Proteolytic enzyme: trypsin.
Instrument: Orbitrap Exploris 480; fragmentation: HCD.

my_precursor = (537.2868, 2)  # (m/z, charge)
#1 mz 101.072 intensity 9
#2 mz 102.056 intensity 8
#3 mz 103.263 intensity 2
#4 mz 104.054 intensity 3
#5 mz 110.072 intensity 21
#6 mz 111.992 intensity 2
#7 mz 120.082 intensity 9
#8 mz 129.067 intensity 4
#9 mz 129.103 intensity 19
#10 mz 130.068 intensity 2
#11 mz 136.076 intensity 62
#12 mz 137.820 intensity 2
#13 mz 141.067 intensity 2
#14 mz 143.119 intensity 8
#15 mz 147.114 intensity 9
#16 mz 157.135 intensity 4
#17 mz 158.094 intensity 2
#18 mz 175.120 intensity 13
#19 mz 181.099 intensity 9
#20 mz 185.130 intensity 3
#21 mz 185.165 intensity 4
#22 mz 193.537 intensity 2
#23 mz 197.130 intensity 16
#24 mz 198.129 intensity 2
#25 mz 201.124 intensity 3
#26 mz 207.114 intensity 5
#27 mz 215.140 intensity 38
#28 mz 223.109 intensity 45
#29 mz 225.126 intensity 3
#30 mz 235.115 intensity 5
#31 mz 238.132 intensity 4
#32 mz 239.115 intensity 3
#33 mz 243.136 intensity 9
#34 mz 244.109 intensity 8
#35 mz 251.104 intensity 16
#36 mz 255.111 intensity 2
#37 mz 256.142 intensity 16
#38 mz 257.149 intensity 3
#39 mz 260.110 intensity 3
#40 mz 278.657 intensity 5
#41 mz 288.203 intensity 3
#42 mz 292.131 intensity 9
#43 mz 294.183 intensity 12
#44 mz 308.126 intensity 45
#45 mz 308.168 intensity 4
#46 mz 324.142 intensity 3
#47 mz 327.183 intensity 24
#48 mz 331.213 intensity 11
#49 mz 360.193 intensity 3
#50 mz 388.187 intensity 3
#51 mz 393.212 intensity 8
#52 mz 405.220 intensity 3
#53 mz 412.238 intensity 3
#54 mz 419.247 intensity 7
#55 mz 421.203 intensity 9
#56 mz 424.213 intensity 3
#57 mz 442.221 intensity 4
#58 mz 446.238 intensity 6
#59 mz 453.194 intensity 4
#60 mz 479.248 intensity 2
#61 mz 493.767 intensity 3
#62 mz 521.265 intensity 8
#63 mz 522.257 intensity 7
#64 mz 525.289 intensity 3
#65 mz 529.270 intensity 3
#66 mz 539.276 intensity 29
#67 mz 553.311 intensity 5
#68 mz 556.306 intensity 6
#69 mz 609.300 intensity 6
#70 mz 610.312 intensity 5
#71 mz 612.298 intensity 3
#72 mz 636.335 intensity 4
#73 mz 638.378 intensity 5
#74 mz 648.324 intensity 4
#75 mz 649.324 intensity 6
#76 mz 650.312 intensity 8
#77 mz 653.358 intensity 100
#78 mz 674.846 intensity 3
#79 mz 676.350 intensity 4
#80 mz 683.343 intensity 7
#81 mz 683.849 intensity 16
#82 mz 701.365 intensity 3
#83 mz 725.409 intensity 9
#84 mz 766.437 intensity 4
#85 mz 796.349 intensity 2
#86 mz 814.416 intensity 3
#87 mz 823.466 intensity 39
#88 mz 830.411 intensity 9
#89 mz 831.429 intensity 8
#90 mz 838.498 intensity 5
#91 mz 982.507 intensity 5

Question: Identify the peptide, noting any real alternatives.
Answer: SYGLPHMLR (0.99)

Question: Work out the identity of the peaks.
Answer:
175.120: y1
288.203: y2
419.247: y3
556.306: y4
278.657: y4++
653.358: y5
327.183: y5++
766.437: y6
823.466: y7
412.238: y7++
493.767: y8++
251.104: b2
308.126: b3
158.094: y1-NH3
539.276: y4-NH3
636.335: y5-NH3
223.109: a2
479.248: int. LPHM
104.054: M immonium
110.072: H immonium
136.076: Y immonium

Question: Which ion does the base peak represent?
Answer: Identity of m/z 653.358: y5 - the last 5 residues (PHMLR), charge 1+.